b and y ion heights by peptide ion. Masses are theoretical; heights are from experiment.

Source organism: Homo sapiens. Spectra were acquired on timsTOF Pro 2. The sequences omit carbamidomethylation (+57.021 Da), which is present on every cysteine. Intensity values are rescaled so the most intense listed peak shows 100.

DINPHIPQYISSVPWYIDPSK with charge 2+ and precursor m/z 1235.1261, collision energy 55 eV
-----
331.198 71 "y3"
343.161 100 "b3"
446.225 49 "y4"
577.273 77 "b5"
690.357 98 "b6"
722.372 51 "y6"
1005.504 46 "y8"
1191.616 42 "b10"
1464.748 35 "b13"
-----

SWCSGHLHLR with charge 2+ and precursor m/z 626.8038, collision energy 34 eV
-----
288.203 100 "y2"
425.262 77 "y3"
434.149 37 "b3"
538.346 51 "y4"
675.405 67 "y5"
732.426 45 "y6"
819.458 43 "y7"
979.489 69 "y8"
-----

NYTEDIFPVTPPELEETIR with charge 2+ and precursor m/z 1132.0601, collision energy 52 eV
-----
508.204 34 "b4"
623.231 52 "b5"
736.315 100 "b6"
760.420 72 "y6"
883.383 48 "b7"
1079.504 41 "b9"
1083.568 45 "y9"
1184.616 21 "y10"
1380.737 45 "y12"
-----

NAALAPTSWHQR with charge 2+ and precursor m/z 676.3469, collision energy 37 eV
-----
370.208 51 "b4"
440.236 48 "y3"
441.246 78 "b5"
713.348 65 "y5"
814.395 59 "y6"
911.448 41 "y7"
912.457 33 "b9"
982.485 83 "y8"
1095.569 100 "y9"
1166.607 54 "y10"
-----

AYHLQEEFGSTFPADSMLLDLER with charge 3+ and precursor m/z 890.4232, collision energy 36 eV
-----
436.201 100 "b7++"
532.273 63 "y4"
613.309 64 "b5"
630.319 74 "y11++"
645.357 73 "y5"
703.853 80 "y12++"
705.820 88 "b12++"
742.352 52 "b6"
758.441 65 "y6"
871.394 94 "b7"
889.481 28 "y7"
1018.463 44 "b8"
1091.540 57 "y9"
1127.012 44 "b20++"
1259.630 36 "y11"
1263.564 17 "b11"
1410.632 20 "b12"
-----

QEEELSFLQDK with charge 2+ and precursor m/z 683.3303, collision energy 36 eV
-----
147.113 100 "y1"
390.198 52 "y3"
650.351 41 "y5"
737.383 32 "y6"
850.467 33 "y7"
979.509 57 "y8"
1108.552 24 "y9"
1237.595 57 "y10"
-----

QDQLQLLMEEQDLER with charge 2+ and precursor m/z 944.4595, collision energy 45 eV
-----
244.093 62 "b2"
372.151 43 "b3"
485.235 35 "b4"
532.273 28 "y4"
613.294 31 "b5"
660.331 100 "y5"
726.378 45 "b6"
789.374 47 "y6"
839.462 27 "b7"
918.416 26 "y7"
1049.457 45 "y8"
1162.541 42 "y9"
1275.625 25 "y10"
1403.683 53 "y11"
-----

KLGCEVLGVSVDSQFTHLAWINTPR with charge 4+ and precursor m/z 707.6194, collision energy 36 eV
-----
272.172 42 "y2"
429.231 42 "b8++"
429.235 58 "y7++"
487.262 67 "y4"
522.281 61 "b10++"
554.307 55 "y9++"
588.281 99 "b5"
600.346 26 "y5"
604.830 50 "y10++"
629.329 44 "b12++"
678.365 43 "y11++"
687.349 51 "b6"
785.910 87 "y13++"
786.426 36 "y6"
800.433 36 "b7"
843.423 41 "y14++"
857.455 77 "b8"
857.463 59 "y7"
892.958 100 "y15++"
936.474 48 "y16++"
956.523 39 "b9"
970.547 41 "y8"
1014.518 28 "y18++"
1021.522 45 "b19++"
1043.555 23 "b10"
1107.606 23 "y9"
1208.653 10 "y10"
-----

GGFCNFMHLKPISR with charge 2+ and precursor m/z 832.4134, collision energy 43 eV
-----
472.288 92 "y4"
536.192 62 "b5"
600.383 63 "y5"
683.261 31 "b6"
713.467 100 "y6"
850.526 55 "y7"
951.360 35 "b8"
981.566 64 "y8"
1064.444 40 "b9"
1128.635 47 "y9"
1242.678 67 "y10"
-----

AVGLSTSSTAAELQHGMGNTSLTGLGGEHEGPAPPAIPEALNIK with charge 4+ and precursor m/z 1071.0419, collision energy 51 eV
-----
529.298 73 "b6"
533.319 100 "y10++"
616.330 54 "b7"
784.456 39 "y7"
827.452 75 "y16++"
897.540 33 "y8"
968.578 33 "y9"
1065.630 21 "y10"
1084.571 66 "y22++"
1162.683 13 "y11"
1314.632 53 "b28++"
1330.773 50 "y13"
-----

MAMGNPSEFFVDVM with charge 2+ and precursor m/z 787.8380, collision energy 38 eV
-----
505.190 33 "b5"
602.242 26 "b6"
610.291 75 "y5"
818.317 17 "b8"
965.386 100 "b9"
1112.454 17 "b10"
1211.522 26 "b11"
1326.549 15 "b12"
-----